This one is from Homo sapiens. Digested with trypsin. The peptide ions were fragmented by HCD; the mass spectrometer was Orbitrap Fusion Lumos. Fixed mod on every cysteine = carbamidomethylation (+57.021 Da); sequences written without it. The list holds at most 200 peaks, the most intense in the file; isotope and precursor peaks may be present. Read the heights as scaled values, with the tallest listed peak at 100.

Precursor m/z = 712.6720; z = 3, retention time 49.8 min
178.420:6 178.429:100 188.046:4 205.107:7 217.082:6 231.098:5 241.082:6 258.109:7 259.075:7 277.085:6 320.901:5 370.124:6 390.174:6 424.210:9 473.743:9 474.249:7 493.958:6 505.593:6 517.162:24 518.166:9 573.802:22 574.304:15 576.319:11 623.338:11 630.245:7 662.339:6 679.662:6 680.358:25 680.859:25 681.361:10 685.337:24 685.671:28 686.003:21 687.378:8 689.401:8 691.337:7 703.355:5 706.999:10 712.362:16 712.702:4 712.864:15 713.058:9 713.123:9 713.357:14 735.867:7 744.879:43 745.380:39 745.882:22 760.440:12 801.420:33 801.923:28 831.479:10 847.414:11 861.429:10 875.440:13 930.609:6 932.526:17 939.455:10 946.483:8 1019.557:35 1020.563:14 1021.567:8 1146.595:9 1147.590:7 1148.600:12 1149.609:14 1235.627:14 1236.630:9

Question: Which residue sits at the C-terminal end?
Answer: Arginine, i.e. R.

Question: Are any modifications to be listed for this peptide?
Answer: Yep: oxidation on M4.

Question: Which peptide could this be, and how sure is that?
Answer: EEEM(ox)LENVSLVCPKDATR
Confidence in the match: confident, 99%

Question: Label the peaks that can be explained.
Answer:
231.10 → a2
241.08 → b2-18
259.08 → int(EM(ox)-18)
277.09 → int(EM(ox))
370.12 → b3-18
424.21 → y7^2+
473.74 → y8^2+
474.25 → y8^2+ isotope
517.16 → b4-18
518.17 → b4-18 isotope
573.80 → y10^2+
574.30 → y10^2+ isotope
623.34 → y11^2+
630.25 → b5-18
680.36 → y12^2+
680.86 → y12^2+ isotope
681.36 → y12^2+ 2nd isotope
687.38 → y6
691.34 → precursor-64^3+
707.00 → precursor-17^3+
735.87 → y13-18^2+
744.88 → y13^2+
745.38 → y13^2+ isotope
745.88 → y13^2+ 2nd isotope
801.42 → y14^2+
801.92 → y14^2+ isotope
847.41 → y7
939.46 → y16^2+
946.48 → y8
1146.60 → y10
1147.59 → y10 isotope

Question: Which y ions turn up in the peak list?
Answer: y6, y7, y8, y10, y11, y12, y13, y14 and y16.

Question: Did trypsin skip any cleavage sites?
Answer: 1 in total, after K14.